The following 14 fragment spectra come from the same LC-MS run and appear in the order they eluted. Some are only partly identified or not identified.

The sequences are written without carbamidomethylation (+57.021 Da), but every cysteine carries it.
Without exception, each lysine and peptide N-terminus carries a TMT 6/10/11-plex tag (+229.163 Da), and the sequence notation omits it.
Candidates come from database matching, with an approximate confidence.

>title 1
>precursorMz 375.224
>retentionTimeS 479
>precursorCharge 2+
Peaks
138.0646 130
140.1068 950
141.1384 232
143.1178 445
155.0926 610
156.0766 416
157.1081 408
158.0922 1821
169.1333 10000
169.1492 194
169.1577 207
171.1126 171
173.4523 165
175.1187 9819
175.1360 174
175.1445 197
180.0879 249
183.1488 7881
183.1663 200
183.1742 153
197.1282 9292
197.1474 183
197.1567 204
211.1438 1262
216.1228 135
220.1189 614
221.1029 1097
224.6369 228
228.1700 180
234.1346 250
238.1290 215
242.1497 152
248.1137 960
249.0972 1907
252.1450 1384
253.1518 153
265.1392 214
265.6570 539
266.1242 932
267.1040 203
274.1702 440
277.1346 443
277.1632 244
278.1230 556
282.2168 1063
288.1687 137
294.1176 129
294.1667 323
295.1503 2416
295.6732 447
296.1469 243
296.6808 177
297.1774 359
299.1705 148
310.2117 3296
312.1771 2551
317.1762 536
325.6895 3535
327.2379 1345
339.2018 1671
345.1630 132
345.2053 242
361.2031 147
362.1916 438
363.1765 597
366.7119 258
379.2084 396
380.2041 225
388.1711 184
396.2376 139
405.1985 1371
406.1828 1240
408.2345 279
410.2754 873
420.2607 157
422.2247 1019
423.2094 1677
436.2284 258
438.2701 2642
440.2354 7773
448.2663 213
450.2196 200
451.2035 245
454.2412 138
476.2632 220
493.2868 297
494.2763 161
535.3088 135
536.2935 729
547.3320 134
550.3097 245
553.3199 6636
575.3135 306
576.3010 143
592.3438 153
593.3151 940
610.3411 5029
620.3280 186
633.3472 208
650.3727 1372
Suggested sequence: no reliable match

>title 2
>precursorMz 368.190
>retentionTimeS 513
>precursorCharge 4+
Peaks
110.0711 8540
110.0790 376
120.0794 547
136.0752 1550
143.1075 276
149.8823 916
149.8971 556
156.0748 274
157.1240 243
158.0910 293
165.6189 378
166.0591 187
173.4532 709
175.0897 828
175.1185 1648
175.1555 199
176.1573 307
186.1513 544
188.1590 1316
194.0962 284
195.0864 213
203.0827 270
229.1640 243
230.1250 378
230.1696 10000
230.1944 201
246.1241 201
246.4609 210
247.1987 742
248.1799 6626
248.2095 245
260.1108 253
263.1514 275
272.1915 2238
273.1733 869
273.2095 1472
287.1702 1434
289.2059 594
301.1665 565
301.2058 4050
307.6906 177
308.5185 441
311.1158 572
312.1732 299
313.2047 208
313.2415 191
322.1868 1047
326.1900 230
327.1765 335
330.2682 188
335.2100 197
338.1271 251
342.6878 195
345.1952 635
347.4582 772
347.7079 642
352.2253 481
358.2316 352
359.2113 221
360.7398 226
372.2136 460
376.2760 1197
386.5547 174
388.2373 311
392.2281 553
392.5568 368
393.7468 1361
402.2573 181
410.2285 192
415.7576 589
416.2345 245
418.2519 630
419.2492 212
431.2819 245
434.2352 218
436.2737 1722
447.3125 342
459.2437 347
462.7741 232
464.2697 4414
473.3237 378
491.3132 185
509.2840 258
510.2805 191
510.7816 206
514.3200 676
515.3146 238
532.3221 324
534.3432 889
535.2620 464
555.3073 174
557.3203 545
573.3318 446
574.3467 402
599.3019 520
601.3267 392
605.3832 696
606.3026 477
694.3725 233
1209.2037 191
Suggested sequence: not identified

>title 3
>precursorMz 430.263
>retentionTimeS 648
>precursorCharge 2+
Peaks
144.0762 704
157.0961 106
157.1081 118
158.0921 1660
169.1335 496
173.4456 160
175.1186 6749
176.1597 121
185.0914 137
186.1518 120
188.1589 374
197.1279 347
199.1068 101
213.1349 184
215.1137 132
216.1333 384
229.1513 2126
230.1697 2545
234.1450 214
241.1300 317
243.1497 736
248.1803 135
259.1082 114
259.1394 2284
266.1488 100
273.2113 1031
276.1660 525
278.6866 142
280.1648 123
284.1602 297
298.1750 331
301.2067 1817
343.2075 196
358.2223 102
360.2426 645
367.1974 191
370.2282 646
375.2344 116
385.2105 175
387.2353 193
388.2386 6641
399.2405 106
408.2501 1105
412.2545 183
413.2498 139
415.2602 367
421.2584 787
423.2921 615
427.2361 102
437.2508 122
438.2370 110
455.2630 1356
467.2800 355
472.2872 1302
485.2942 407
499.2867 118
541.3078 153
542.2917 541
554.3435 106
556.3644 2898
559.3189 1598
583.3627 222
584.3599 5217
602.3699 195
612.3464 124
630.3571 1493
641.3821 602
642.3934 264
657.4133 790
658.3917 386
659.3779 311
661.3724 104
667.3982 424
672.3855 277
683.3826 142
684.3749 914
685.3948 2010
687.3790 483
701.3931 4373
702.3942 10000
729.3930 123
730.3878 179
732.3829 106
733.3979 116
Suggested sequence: not identified

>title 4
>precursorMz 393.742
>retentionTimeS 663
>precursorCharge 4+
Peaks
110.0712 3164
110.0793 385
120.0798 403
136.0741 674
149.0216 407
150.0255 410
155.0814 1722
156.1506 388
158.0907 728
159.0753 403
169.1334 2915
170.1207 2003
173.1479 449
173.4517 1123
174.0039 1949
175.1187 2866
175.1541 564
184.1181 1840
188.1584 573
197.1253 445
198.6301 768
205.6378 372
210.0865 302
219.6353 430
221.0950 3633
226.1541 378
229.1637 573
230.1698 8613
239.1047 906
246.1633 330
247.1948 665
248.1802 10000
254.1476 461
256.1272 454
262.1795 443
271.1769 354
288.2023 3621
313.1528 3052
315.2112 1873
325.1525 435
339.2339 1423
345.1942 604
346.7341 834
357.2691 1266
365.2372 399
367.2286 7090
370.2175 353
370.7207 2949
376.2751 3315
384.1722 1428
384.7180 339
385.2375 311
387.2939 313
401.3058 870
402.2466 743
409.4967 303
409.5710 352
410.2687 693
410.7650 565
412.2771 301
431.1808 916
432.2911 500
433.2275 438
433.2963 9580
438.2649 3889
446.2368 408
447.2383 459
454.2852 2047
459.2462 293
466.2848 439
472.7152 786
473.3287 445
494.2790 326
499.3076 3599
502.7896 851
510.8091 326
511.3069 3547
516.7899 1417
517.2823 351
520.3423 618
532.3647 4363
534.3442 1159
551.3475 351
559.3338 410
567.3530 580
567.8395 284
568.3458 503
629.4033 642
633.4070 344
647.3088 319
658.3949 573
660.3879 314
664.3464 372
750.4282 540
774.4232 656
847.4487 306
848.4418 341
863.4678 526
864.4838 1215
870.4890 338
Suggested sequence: not identified

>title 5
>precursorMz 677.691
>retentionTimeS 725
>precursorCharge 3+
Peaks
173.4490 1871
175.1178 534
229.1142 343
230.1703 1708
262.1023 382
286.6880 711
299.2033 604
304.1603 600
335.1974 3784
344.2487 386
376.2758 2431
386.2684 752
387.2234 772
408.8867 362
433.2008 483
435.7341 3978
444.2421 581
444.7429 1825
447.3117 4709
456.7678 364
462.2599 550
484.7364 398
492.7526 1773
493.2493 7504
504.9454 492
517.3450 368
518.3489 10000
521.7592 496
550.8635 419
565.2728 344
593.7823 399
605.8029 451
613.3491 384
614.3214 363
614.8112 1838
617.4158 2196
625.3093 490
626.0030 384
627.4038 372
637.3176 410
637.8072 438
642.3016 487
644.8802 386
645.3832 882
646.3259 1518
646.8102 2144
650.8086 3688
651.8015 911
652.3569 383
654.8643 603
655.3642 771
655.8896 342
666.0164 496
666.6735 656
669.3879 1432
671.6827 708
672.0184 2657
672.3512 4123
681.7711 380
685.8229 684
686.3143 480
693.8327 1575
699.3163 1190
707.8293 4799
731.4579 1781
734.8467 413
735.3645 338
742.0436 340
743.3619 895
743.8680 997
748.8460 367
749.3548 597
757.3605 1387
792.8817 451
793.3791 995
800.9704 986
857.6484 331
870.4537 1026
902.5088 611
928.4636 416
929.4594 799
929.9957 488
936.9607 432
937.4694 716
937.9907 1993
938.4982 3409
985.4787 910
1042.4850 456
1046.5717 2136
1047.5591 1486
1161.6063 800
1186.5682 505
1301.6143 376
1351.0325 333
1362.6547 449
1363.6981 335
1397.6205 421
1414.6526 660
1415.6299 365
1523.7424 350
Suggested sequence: unknown

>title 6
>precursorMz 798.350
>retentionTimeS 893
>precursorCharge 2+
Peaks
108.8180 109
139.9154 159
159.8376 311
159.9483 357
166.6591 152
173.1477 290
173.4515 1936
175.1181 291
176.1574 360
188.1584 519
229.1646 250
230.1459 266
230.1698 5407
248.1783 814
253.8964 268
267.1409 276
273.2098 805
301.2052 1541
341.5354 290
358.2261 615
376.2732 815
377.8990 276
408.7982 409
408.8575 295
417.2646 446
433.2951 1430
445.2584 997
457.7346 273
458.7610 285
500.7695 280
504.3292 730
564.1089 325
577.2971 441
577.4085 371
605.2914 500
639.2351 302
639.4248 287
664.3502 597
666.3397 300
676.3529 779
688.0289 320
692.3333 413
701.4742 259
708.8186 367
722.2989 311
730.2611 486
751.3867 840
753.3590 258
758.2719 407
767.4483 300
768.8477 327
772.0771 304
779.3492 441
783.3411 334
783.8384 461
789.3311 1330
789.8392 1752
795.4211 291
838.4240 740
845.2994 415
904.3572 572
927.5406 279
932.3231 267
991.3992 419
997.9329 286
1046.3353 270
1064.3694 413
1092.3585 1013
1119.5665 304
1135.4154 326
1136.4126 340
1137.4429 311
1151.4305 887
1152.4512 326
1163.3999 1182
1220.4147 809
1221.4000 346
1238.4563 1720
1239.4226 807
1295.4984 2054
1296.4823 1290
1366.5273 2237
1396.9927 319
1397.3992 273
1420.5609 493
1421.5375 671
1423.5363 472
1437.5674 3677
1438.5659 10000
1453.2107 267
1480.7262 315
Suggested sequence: no peptide assigned

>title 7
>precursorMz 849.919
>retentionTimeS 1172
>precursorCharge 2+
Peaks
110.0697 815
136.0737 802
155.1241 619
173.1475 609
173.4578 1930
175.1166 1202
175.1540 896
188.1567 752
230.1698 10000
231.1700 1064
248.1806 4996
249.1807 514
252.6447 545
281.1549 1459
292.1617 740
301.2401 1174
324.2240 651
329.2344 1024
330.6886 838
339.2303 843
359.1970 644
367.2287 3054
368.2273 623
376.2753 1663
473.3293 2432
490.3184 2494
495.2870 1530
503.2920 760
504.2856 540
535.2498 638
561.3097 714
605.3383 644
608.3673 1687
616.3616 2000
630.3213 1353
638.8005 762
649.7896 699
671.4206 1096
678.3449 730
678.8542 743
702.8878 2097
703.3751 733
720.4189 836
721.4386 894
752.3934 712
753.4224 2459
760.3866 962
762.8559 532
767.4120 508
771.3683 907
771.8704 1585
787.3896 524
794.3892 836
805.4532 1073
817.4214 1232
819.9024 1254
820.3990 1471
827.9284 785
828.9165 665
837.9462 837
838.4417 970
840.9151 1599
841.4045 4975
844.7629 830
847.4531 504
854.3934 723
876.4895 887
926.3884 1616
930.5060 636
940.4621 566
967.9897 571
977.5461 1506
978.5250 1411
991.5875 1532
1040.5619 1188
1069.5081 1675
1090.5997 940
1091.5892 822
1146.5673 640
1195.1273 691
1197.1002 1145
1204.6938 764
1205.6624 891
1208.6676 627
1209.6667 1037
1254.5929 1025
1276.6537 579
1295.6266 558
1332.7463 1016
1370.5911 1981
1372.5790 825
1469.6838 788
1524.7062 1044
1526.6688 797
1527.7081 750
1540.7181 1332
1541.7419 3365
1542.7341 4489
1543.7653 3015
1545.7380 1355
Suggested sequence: unknown

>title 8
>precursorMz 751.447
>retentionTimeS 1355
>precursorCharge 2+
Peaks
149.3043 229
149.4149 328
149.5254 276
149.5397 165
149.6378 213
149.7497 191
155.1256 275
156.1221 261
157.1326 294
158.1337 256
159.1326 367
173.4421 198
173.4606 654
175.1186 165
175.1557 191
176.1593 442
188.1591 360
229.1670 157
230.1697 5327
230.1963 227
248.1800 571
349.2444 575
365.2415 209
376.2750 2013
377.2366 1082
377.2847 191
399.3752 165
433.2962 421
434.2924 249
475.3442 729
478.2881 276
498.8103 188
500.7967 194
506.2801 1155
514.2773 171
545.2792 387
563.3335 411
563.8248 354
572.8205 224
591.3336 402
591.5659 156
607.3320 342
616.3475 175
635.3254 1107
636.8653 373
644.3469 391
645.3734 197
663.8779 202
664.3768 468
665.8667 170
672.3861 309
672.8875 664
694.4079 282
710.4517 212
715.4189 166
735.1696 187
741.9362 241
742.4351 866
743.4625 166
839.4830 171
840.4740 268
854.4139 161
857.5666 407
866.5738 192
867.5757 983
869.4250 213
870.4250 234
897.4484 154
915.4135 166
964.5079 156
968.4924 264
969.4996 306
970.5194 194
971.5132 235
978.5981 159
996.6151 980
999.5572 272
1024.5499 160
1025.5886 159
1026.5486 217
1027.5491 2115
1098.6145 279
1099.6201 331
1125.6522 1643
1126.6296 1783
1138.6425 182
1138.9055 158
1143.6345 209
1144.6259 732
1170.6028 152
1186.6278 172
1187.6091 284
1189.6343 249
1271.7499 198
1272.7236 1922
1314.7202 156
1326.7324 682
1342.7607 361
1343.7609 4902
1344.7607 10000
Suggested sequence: none found

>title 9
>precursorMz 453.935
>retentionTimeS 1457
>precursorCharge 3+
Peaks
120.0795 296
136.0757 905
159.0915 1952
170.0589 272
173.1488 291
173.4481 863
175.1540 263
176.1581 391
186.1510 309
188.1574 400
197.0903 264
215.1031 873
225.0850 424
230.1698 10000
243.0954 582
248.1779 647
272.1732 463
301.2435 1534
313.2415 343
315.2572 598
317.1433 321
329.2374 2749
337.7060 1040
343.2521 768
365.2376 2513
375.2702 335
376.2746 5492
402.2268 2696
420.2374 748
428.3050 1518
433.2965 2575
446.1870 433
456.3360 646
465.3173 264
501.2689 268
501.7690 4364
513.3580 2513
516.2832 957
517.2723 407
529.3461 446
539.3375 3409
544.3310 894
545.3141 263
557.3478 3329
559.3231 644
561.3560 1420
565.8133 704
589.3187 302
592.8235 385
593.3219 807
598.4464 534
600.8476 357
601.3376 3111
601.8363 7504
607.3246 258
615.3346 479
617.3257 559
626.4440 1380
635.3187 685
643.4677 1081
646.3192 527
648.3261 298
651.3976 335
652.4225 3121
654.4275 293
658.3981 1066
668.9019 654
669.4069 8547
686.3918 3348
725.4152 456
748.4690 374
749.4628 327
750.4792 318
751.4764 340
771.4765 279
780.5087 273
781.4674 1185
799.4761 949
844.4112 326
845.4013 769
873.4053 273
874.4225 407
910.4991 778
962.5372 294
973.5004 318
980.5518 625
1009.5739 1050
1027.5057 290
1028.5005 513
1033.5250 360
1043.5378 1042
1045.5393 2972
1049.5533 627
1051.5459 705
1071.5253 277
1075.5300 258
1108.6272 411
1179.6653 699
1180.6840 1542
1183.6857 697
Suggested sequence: unidentified

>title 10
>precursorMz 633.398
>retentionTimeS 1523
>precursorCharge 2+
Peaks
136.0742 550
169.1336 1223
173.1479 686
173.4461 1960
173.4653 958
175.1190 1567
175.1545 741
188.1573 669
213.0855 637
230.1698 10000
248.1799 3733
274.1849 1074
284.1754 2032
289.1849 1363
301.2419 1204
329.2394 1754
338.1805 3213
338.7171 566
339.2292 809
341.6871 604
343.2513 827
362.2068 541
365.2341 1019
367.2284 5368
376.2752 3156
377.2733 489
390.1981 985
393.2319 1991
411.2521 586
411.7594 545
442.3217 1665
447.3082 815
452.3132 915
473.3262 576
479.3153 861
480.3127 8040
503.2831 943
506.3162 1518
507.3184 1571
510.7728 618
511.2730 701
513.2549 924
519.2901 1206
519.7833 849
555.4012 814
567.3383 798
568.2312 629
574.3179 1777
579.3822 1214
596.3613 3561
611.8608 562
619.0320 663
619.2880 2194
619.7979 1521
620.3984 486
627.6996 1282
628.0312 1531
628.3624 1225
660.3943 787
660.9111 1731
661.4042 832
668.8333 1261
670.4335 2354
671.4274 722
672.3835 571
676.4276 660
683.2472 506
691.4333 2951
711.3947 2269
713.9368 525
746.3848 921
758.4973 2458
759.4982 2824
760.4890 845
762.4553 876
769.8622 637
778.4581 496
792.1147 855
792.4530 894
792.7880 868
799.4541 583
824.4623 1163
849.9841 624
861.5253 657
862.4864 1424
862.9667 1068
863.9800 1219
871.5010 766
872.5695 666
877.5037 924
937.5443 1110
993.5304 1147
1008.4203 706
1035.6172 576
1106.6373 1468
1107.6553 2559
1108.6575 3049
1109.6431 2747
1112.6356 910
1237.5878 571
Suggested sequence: not identified

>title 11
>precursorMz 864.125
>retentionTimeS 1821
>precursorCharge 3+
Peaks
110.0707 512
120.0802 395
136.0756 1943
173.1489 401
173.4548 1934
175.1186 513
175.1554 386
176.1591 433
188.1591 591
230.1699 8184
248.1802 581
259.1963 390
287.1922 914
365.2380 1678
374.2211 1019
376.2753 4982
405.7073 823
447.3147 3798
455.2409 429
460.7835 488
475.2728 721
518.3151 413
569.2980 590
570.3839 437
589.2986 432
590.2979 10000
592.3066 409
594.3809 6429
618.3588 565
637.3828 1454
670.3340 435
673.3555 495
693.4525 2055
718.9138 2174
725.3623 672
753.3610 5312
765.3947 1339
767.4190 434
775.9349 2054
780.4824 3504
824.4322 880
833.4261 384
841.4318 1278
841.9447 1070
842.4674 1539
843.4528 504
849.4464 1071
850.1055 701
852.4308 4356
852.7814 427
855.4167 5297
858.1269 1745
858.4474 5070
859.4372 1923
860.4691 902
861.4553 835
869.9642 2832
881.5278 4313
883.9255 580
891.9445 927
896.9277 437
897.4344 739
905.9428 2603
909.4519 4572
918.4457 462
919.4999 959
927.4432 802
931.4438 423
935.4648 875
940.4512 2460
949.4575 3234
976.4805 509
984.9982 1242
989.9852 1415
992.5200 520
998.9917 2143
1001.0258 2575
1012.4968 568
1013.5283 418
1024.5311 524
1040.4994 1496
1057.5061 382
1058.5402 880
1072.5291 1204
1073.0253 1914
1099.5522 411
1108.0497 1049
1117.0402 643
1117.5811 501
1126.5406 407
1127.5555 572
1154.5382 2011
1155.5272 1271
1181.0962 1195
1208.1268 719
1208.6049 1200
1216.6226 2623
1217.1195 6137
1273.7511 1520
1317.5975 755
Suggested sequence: unidentified

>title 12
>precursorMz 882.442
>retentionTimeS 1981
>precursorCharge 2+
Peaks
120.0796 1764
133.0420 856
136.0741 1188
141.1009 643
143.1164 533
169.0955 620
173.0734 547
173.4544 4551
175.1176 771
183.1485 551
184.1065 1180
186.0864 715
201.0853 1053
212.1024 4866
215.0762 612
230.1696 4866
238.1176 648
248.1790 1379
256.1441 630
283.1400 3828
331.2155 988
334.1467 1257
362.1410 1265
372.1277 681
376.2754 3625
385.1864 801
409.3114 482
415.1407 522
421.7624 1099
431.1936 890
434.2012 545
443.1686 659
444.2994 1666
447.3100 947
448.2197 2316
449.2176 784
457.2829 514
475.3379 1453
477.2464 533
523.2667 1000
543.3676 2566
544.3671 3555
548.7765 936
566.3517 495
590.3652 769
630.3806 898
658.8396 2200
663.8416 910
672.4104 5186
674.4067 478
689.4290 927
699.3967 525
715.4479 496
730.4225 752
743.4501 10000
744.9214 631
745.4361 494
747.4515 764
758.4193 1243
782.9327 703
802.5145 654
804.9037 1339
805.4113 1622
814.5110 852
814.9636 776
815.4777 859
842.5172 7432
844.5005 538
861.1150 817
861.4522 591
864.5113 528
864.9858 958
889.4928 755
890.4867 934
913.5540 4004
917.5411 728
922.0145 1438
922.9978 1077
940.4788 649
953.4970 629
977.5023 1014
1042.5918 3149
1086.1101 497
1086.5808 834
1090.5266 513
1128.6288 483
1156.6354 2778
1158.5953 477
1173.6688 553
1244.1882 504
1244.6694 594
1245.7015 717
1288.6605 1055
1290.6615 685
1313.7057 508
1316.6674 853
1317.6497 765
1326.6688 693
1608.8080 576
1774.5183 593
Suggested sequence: none found

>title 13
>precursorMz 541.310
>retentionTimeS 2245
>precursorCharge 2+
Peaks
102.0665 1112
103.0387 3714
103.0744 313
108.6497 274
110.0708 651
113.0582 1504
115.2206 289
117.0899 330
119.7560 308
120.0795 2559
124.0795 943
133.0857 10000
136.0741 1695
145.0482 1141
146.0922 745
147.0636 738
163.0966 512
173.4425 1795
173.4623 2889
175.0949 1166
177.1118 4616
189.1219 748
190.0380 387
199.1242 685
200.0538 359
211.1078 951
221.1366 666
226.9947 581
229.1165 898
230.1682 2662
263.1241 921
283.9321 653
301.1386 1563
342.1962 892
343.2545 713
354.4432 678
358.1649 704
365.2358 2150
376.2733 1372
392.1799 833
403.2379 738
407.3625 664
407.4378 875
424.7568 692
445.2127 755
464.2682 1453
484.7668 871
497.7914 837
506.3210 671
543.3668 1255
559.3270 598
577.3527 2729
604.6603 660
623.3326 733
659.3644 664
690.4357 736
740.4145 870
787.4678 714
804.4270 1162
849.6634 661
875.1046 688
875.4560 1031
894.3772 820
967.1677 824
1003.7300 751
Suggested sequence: not identified

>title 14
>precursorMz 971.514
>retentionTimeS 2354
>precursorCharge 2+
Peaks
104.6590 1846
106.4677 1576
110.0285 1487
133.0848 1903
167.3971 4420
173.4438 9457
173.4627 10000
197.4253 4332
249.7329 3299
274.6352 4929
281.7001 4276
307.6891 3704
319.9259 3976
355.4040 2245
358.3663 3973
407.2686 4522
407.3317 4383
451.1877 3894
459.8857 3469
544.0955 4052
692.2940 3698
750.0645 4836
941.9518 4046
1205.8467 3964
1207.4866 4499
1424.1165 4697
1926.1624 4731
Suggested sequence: unidentified

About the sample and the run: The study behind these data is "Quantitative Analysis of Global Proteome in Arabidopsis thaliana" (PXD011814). The sample was sourced from Arabidopsis thaliana. The sample: material: seedling. Cleavage enzyme: trypsin. These are HCD spectra acquired on Q Exactive.